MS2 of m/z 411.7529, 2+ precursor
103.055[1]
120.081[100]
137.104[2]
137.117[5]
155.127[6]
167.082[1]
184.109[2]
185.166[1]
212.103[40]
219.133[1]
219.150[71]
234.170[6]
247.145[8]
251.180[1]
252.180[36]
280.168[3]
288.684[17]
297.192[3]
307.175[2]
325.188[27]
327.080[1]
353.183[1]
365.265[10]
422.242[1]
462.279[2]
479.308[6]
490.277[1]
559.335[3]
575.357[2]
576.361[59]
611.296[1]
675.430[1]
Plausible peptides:
1. FVPNLPK[Label:13C(6)15N(2)] | very high, 99%
Mods: a heavy SILAC label on K7
Elemental formula: C34[13C]6H63N7[15N]2O9
Monoisotopic mass: 821.4891 Da
Precursor error: +2.6 ppm
Explained intensity: 95%
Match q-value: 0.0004
Protein match: Dipeptidyl peptidase 3 (DPP3, Q9NY33)
Residues: 114-120
Species: Homo sapiens
Ions assigned: y1+ at 155.127, y2+ at 252.180, y3+ at 365.265, y4+ at 479.308, y5+ at 576.361, y5++ at 288.684, y6+ at 675.430, b2+ at 247.145, y1-H2O+ at 137.117, y2-H2O+ at 234.170, y4-NH3+ at 462.279, y5-NH3+ at 559.335, y5-NH3++ at 280.168, a2+ at 219.150, internal PN-CO at 184.109, internal PN at 212.103, internal PNL at 325.188, internal PNLP at 422.242, Imm-F at 120.081

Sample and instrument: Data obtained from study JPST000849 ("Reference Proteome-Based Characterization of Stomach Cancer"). In terms of species, the sample is from Homo sapiens. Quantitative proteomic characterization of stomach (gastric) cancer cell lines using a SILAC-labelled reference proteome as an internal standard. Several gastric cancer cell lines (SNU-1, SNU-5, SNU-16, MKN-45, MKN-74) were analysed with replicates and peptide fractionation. Sample conditions: strain: MKN-74; material: cells; health: stomach cancer; fraction: fraction 7. Digested with trypsin. Run on Q Exactive, fragmented with HCD.